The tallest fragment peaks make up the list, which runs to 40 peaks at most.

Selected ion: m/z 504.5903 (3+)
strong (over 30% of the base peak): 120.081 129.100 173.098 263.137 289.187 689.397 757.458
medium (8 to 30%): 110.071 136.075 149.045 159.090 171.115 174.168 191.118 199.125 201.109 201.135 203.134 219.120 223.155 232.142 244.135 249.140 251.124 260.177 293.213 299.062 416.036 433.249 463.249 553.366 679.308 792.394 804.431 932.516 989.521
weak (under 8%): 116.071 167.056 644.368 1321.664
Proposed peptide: TAEFMKDPQFVAK
Certainty: good, 90%
Close rivals: n/a
Modifications: none | Formula: C69H106N16O20S | Calculated monoisotopic mass: 1510.7490 Da | Mass error: +0.0 ppm | Explained intensity: 15% | Measured neutral mass: 1510.749 Da | Order not shown by the fragments: T1-M5, P8-K13
Fragment matches: y6 689.397, y7 804.431, y8 932.516, y11-H2O 1321.664, immonium F 120.081

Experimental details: The enzyme used for digestion was trypsin.